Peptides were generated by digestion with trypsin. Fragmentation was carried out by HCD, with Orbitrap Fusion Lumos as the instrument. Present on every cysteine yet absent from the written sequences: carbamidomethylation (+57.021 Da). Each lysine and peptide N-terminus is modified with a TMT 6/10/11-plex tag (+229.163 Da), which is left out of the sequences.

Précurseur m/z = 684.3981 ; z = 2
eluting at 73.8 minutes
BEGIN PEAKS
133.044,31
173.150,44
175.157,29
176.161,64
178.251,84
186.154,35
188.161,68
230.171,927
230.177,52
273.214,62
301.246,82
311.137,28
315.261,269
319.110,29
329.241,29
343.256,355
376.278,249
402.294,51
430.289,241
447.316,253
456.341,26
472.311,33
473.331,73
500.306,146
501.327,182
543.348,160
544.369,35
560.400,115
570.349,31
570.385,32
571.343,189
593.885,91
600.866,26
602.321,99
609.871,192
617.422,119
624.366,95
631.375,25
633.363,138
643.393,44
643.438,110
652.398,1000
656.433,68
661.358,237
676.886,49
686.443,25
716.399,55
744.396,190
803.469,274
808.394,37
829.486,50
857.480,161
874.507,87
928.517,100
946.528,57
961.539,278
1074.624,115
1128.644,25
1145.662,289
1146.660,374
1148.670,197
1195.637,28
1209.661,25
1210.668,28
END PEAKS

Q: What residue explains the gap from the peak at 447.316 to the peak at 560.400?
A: Gap of 113.084 observed, consistent with residue mass 113.084 for leucine or isoleucine (L/I).

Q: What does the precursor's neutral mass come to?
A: Applying (m/z − 1.00728) × 2 yields 1366.782 Da.

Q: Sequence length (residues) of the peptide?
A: A total of 8 residues.

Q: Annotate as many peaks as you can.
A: y(1) = 376.278; y(2) = 447.316; y(3) = 560.400; b(1) = 343.256; b(2) = 430.289; b(3) = 501.327; b(4) = 661.358; b(5) = 808.394; y(4)-64 = 643.438; y(5)-64 = 803.469; y(6)-64 = 874.507; y(7)-64 = 961.539; b(5)-64 = 744.396; b(6)-64 = 857.480; b(7)-64 = 928.517; a(1) = 315.261; a(2) = 402.294; a(3) = 473.331; a(4) = 633.363; precursor-64^2 = 652.398; internal SAC = 319.110; immonium C(cam) = 133.044; intact tag = 230.171

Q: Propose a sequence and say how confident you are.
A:
1) LSACM[Oxidation]IAK [0.90]
2) ISACM[Oxidation]IAK [0.05]
Mass alone cannot separate the I and L versions.

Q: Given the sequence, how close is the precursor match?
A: Compared with the calculated m/z (684.3932), the error amounts to +7.2 ppm.

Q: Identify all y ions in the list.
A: y1, y2 and y3.

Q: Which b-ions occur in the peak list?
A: b1, b2, b3, b4 and b5.